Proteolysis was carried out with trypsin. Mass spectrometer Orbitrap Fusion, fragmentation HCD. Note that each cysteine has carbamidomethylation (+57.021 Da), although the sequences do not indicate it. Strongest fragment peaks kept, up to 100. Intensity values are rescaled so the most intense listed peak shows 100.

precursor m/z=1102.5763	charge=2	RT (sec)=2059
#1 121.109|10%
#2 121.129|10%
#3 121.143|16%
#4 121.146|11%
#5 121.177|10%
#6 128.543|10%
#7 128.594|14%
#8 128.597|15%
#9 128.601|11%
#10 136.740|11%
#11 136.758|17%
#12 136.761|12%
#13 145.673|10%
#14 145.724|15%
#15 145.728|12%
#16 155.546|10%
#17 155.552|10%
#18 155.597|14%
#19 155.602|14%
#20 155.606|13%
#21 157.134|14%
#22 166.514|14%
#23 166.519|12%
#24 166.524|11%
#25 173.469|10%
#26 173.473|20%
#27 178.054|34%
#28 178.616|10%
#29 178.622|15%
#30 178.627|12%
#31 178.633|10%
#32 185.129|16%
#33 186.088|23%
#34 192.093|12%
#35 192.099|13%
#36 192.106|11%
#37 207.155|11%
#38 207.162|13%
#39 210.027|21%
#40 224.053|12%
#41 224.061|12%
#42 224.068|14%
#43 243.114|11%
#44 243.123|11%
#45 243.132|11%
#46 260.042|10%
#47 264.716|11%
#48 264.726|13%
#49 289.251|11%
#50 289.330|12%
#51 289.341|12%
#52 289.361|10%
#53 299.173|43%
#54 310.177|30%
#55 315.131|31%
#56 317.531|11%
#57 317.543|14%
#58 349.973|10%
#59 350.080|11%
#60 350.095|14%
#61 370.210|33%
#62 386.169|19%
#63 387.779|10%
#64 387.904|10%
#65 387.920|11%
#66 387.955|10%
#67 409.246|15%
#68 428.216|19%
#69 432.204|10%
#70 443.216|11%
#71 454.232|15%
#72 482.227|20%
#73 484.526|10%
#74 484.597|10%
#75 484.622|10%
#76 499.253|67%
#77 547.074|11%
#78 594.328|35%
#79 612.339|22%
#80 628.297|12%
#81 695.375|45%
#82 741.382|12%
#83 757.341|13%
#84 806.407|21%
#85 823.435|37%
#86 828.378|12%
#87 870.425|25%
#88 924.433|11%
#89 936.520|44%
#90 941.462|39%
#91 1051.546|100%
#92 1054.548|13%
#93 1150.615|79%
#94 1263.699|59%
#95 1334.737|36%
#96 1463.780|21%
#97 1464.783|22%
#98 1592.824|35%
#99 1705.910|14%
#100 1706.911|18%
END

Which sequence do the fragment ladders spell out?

The uncharged mass of the precursor at m/z 1102.5763 (2+) is 2203.138 Da.

From the C-terminus, the y series, with water plus one proton (19.018) as its origin:
y2 310.177: +291.159 = a gap that may be K + Y (this step gives no order)
y3 409.246: +99.069 = V
y5 594.328: +185.082 = a gap that may be A + N, or G + Q (this step gives no order)
y6 695.375: +101.047 = T
y7 823.435: +128.060 = Q
y8 936.520: +113.085 = L/I
y9 1051.546: +115.026 = D
y10 1150.615: +99.069 = V
y11 1263.699: +113.084 = L/I
y12 1334.737: +71.038 = A
y13 1463.780: +129.043 = E
y14 1592.824: +129.044 = E
y15 1705.910: +113.086 = L/I
Gap between the last y ion and the whole peptide (MH+): 498.24 = a gap that this step does not resolve

b ions, from the N-terminus, starting at a proton (1.007):
b2 185.129: +184.122 = a gap that may be A + L/I (this step gives no order)
b3 299.173: +114.044 = N
b4 370.210: +71.037 = A
b5 499.253: +129.043 = E
b6 612.339: +113.086 = L/I
b7 741.382: +129.043 = E
b8 870.425: +129.043 = E
b9 941.462: +71.037 = A
b10 1054.548: +113.086 = L/I

From these steps alone: <gap 184.122>NAELEEALVDLQT<gap 185.082>V<gap 291.159>. L stands for leucine or isoleucine, which have the same mass.

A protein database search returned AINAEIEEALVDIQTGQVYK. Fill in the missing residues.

184.122 Da is AI, whose residues add up to 184.121.
185.082 Da is GQ, whose residues add up to 185.080.
291.159 Da is YK, whose residues add up to 291.158.
Its calculated mass is 2203.137 Da, and the precursor gives 2203.138.

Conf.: near certain
Peak labels:
157.134  a2
185.129  b2
186.088  int. NA
299.173  b3
310.177  y2
315.131  int. NAE
370.210  b4
409.246  y3
428.216  int. INAE
443.216  int. AEIE
482.227  b5-NH3
499.253  b5
594.328  y5
612.339  b6
695.375  y6
741.382  b7
806.407  y7-NH3
823.435  y7
870.425  b8
924.433  b9-NH3
936.520  y8
941.462  b9
1051.546  y9
1054.548  b10
1150.615  y10
1263.699  y11
1334.737  y12
1463.780  y13
1464.783  y13+i
1592.824  y14
1705.910  y15
1706.911  y15+i